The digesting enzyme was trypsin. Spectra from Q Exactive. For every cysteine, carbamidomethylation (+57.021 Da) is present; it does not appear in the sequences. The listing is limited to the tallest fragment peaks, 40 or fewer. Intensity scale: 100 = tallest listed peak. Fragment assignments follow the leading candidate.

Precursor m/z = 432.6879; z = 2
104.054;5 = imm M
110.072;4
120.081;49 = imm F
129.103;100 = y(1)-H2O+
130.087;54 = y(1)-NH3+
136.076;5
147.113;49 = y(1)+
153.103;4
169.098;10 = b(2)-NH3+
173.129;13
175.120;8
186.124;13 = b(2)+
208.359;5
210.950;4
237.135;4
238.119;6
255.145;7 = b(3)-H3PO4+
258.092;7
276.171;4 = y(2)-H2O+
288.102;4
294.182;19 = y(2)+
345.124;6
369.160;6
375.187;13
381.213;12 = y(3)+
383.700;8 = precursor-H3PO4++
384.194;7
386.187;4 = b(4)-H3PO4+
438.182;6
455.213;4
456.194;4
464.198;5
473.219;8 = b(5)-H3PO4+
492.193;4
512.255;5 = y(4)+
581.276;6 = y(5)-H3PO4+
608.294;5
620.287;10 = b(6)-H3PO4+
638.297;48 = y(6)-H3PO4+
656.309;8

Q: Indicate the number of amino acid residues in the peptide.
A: Number of residues: 7.

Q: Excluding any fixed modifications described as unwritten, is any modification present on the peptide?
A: Yes, the peptide is modified: phosphorylation on S3.

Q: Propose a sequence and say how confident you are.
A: KGS(ph)MSFK (prob. 99%)

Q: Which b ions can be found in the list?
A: b2.

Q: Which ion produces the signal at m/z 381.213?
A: Identity of m/z 381.213: y(3)+ - the last 3 residues (SFK), charge 1+.

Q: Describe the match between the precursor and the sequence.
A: We calculate m/z 432.6879, so the error is 0.0 ppm.